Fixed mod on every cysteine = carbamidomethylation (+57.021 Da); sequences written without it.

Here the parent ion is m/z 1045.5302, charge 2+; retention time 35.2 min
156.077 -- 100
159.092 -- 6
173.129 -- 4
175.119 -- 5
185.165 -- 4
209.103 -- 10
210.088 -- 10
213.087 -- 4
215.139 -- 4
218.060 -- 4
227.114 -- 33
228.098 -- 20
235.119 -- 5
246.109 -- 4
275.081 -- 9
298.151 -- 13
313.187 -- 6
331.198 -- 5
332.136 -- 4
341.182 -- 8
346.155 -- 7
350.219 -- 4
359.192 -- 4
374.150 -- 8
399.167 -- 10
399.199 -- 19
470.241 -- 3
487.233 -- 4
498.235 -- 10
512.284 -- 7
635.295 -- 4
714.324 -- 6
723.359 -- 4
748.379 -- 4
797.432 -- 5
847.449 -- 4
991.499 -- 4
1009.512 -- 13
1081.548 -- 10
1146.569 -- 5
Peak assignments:
156.077,y1 +H
227.114,y2 +A
298.151,y3 +A
399.199,y4 +T
512.284,y5 +I
797.432,y7 +WV
1009.512,y9 +PD
1146.569,y10 +H
246.109,b3 +GTS
359.192,b4 +L
1081.548,b11
209.103,y2-H2O
991.499,y9-H2O
228.098,b3-H2O
341.182,b4-H2O
714.324,b8-H2O
331.198,a4
213.087,internal PD
215.139,internal IT
218.060,internal CG
235.119,internal HP
275.081,internal CGG
350.219,internal IVH
374.150,internal CGGV
399.167,internal PDW
498.235,internal PDWV
159.092,W immonium
Best match: GTSLCGGVIVHPDWVITAAH (confident)
Modified residues: only the fixed ones
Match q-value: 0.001
Specificity: one end was not made by the enzyme

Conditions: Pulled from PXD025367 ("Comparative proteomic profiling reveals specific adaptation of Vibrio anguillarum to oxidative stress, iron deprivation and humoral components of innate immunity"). Experimental condition: organism: Vibrio anguillarum. The proteins had been digested by trypsin. Fragment spectra were generated by HCD and measured on Q Exactive.